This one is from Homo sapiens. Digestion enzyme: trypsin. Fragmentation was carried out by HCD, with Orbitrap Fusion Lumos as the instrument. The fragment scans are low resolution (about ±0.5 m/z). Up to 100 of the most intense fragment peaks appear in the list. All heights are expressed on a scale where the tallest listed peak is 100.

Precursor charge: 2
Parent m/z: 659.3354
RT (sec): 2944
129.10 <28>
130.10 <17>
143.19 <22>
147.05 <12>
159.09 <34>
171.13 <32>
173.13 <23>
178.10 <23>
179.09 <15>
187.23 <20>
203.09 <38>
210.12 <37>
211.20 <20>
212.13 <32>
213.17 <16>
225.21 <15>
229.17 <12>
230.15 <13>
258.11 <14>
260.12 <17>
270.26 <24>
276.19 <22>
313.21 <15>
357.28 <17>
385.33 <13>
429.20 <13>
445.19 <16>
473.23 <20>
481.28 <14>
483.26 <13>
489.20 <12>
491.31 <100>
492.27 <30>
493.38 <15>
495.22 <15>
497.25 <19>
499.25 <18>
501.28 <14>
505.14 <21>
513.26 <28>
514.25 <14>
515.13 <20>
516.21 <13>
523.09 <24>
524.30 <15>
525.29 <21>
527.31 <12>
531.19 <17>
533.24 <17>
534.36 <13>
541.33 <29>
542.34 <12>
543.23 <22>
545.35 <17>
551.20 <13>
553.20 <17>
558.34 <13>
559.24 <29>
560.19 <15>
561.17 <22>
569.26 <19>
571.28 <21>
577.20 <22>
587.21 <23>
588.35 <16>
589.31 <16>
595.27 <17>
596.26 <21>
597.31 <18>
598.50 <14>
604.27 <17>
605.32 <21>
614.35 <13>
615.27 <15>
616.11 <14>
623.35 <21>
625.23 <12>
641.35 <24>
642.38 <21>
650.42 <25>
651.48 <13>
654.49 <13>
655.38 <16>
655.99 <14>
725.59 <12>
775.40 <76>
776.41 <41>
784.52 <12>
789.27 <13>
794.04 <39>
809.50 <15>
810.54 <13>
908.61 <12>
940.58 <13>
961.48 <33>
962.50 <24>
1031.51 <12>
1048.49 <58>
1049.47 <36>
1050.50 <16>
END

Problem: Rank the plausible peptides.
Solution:
1. GLVSWGNIPCGSK, almost certain, 99%

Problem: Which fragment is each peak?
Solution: 129.10 [y(1)-H2O]; 143.19 [a(2)]; 147.05 [y(1)]; 159.09 [Imm-W]; 171.13 [b(2)]; 270.26 [b(3)]; 357.28 [b(4)]; 473.23 [y(5)-H2O]; 481.28 [y(9)++]; 491.31 [y(5)]; 492.27 [y(5) M+1]; 525.29 [b(5)-H2O]; 543.23 [b(5)]; 604.27 [y(6)]; 650.42 [prec-H2O++]; 775.40 [y(8)]; 776.41 [y(8) M+1]; 809.50 [b(8)-H2O]; 961.48 [y(9)]; 962.50 [y(9) M+1]; 1031.51 [y(10)-NH3]; 1048.49 [y(10)]; 1049.47 [y(10) M+1]

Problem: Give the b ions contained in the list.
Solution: b2, b3, b4 and b5.

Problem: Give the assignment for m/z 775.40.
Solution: The annotation at m/z 775.40 is y(8), which stands for the last 8 residues (GNIPCGSK), charge 1+.

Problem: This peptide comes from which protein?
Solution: Kallikrein-6 (KLK6, Q92876), residues 209 to 221.